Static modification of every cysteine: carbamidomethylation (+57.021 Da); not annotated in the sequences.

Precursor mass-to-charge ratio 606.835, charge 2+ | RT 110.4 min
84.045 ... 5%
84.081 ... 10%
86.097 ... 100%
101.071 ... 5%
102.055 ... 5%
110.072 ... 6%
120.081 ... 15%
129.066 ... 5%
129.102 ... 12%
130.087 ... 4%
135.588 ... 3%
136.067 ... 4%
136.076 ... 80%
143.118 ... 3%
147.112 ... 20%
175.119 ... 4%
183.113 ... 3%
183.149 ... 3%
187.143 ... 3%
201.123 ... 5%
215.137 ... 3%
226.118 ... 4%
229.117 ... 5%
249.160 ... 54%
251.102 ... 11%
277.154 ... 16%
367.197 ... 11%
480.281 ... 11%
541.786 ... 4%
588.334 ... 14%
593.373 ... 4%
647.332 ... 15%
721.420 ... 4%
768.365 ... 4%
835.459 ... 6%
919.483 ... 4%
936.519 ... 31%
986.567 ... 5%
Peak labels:
y1+	147.112
y3+	367.197
y4+	480.281
y5+	593.373
y7+	721.420
y8+	835.459
y9+	936.519
b2+	277.154
y1-H2O+	129.102
y1-NH3+	130.087
y9-NH3+	919.483
y10-NH3++	541.786
a2+	249.160
internal GA-CO	101.071
internal GA	129.066
immonium K-NH3	84.081
immonium L/I	86.097
immonium Y	136.076
Best match: LYTNGAILGYK (very high)
Modified residues: none
Elemental formula: C57H89N13O16
Backbone bonds with an ion: 7 of 10
Protein: RL35A, ribosomal protein 35A 60S large ribosomal subunit (RL35A, B8C8U7)
Precursor neutral mass: 1211.655 Da
Residues whose order the peaks leave open: L1-Y2, G5-A6, G9-Y10

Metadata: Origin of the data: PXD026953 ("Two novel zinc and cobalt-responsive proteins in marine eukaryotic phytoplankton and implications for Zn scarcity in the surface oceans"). Log-phase biomass pooled from duplicate cultures; SDS/HEPES lysis, DTT/iodoacetamide, magnetic bead (SP3-like) cleanup, overnight trypsin digestion; reverse-phase LC-MS/MS on a Q Exactive, technical triplicate injections, spectral counting. Experimental condition: organism: Thalassiosira pseudonana; strain: CCMP1335; material: whole cells; treatment: zinc added (no cobalt); time: log phase; medium: EDTA-buffered trace metal seawater medium. The protease here was trypsin. Instrument: Q Exactive.